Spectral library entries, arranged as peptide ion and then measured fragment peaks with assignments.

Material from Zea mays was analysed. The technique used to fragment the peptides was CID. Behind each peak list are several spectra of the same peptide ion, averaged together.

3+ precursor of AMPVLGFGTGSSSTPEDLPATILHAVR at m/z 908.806
310.205   18.1 [int PVL]
342.123   18.1 [int PED]
367.225   6.9 [int PVLG]
381.242   9.6
389.175   12.3
399.201   17.9 [b4]
482.275   20.2 [y4]
489.289   28.8 [y9(2+)]
512.283   21.1 [b5]
514.291   12.3 [int PVLGF]
546.336   9.3
569.302   20.5 [b6]
585.328   7.8
595.358   27.4 [y5]
688.375   11.9
699.315   6.4
708.439   14.1 [y6]
716.383   58.7
743.432   12.5
773.109   7.1
773.383   10.7 [b8]
774.383   12.0
776.063   6.8
794.106   8.0
809.486   12.3 [y7]
822.365   7.3
835.432   17.2
841.432   62.2 [y25(3+)]
874.433   7.8 [b9]
880.525   13.6 [y8]
885.445   10.3
897.956   9.5
903.449   9.8
911.517   17.2
925.977   19.0 [y18(2+)]
946.506   10.4
976.492   13.7 [y19(2+)]
977.573   100.0 [y9]
1005.003   21.3 [y20(2+)]
1005.507   34.0 [y20(2+)+i]
1065.559   8.9
1069.530   7.0 [y21-18(2+)]
1078.535   18.8 [y21(2+)]
1090.657   11.5 [y10]
1092.520   12.0
1094.477   7.3
1107.045   47.6 [y22(2+)]
1163.586   23.4 [y23(2+)]
1213.623   9.6
1261.646   14.8 [y25(2+)]
1262.154   26.0 [y25(2+)+i]
1431.771   14.1 [y13]
Confidence: very strong, 99%

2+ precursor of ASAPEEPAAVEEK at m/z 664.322
299.160   3.6
358.142   3.4
369.160   3.7
373.144   5.7
386.201   6.4
388.167   3.1 [y3-17]
405.187   7.5 [y3]
416.069   3.8
425.230   3.2
435.173   3.5
437.148   3.9
445.233   3.4
460.240   3.9
474.240   3.6
479.750   3.6
480.241   4.4
496.223   4.5
500.284   4.8
504.267   4.2 [y4]
526.710   12.9
535.292   3.1
536.150   4.6
540.755   5.6 [y10-18(2+)]
549.761   100.0 [y10(2+)]
564.460   5.2
566.782   3.6
568.236   6.7
569.268   3.1
575.292   3.6 [y5]
577.287   3.2
585.278   38.6 [y11(2+)]
602.267   4.2
604.295   5.4
605.279   3.8
605.927   3.8
642.250   3.5
646.323   3.5 [y6]
646.824   6.8
655.327   9.8
655.826   12.8
656.256   5.2
687.364   4.4
694.323   4.6
715.324   6.8
733.362   7.1
743.381   47.8 [y7]
745.380   6.9
788.410   3.4
794.246   4.0
824.365   3.3 [b9]
872.419   17.2 [y8]
892.379   13.7
923.434   3.3 [b10]
924.429   5.4
940.476   3.2
958.480   13.6
959.501   3.2
1001.466   8.2 [y9]
1030.525   3.4
1040.504   3.4
1052.409   13.7
1053.400   4.4
1098.515   24.3 [y10]
1101.526   6.6
Confidence: very strong, 99%

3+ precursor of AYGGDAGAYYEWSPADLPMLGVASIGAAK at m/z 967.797
231.072   12.1
284.113   24.8
346.198   18.1 [y4]
371.151   21.5 [int SPAD]
459.289   14.3 [y5]
468.196   11.4
485.230   13.3
535.206   9.2 [b6]
546.314   17.5 [y6]
555.290   10.4
557.808   79.1 [y12(2+)]
582.275   9.1
609.330   9.8
617.352   15.6 [y7]
621.276   15.7
645.249   19.6 [b8-18]
645.283   13.6
663.266   27.3 [b8]
663.297   9.1
664.259   10.3 [b8+i]
670.311   11.0
696.269   10.3
734.366   35.8
755.900   29.5 [y16(2+)]
757.352   15.9
773.441   100.0 [y9]
799.423   13.7 [y17(2+)]
800.413   13.5
814.378   9.4
826.319   39.0 [b9]
827.324   46.7
828.426   15.8
849.324   9.3
850.339   13.8
865.403   11.4
873.352   9.6
886.520   32.4 [y10]
927.480   10.2
954.823   12.0
956.972   13.7 [y19(2+)]
959.475   75.7
960.418   13.1
960.945   13.1
964.471   15.6
969.456   16.7
969.568   13.0
969.715   10.0
969.988   11.9
971.376   9.2 [b10-18]
989.391   23.7 [b10]
1017.573   25.2 [y11]
1019.554   11.7
1057.253   9.2
1083.892   13.0
1114.621   96.7 [y12]
1118.420   11.6 [b11]
1119.423   23.4
1126.473   14.2
1143.499   10.3
1205.560   10.3
1205.613   11.1
1206.621   16.9
1305.517   16.1
1342.726   11.7 [y14]
Confidence: very strong, 99%

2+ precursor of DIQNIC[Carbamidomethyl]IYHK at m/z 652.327
201.120   15.9 [a2]
243.105   7.2 [int QN]
284.168   13.5 [y2]
329.160   8.9
329.173   9.9 [a3]
357.177   20.6
384.184   7.0
417.207   6.2
430.197   8.4
440.187   12.1
447.227   27.0 [y3]
471.212   35.3 [b4]
511.218   15.5
515.764   10.4
521.261   6.5
522.254   8.8
529.258   25.6
529.753   47.9 [y8-17(2+)]
538.264   24.6 [y8(2+)]
540.266   6.2
547.246   8.5
556.307   7.1 [a5]
557.277   12.4
560.312   21.5 [y4]
566.297   13.1
567.280   12.3
574.236   7.1 [int C[Carbamidomethyl]IYH]
584.296   23.9 [b5]
594.803   8.9 [y9(2+)]
600.285   14.1
614.794   10.2
635.301   8.1
643.801   14.4 [precursor-17(2+)]
644.314   12.2
658.303   39.5
702.330   9.1
703.331   14.7
712.284   9.1
714.848   44.1
720.340   100.0 [y5]
744.331   9.3 [b6]
750.364   28.8
750.867   33.8
801.366   10.2
833.422   56.1 [y6]
843.405   9.8
843.907   11.3
855.421   21.4
857.407   8.8 [b7]
878.916   11.0
906.433   9.9
908.438   6.4
913.401   10.7
930.434   18.3 [y7-17]
942.448   27.5
947.464   87.5 [y7]
958.434   9.6
1030.533   21.0
1043.500   13.9
1058.498   28.5 [y8-17]
1075.521   42.2 [y8]
1086.491   11.2
1114.544   13.5
1315.611   7.1
Confidence: very strong, 99%

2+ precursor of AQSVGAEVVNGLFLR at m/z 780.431
200.099   12.7 [b2]
269.119   26.1 [b3-18]
287.130   26.9 [b3]
358.201   8.3 [a4]
368.186   29.4 [b4-18]
386.196   12.7 [b4]
426.190   13.3 [b5-17]
435.265   19.8 [y3]
443.216   10.1 [b5]
466.269   24.2
514.253   12.4 [b6]
571.268   14.4
605.367   28.4 [y5]
643.294   21.8 [b7]
653.316   13.2
680.872   17.6 [y13(2+)]
686.315   37.5
719.409   67.5 [y6]
724.351   12.7 [b8-18]
742.362   18.1 [b8]
762.902   9.5
771.412   18.9 [precursor-18(2+)]
771.907   25.0 [precursor-17(2+)]
782.379   24.3
818.476   85.8 [y7]
841.429   11.7 [b9]
917.543   68.5 [y8]
1046.588   62.4 [y9]
1117.623   29.8 [y10]
1174.643   100.0 [y11]
1273.710   14.8 [y12]
1360.746   19.5 [y13]
1361.746   22.0 [y13+i]
Confidence: very strong, 99%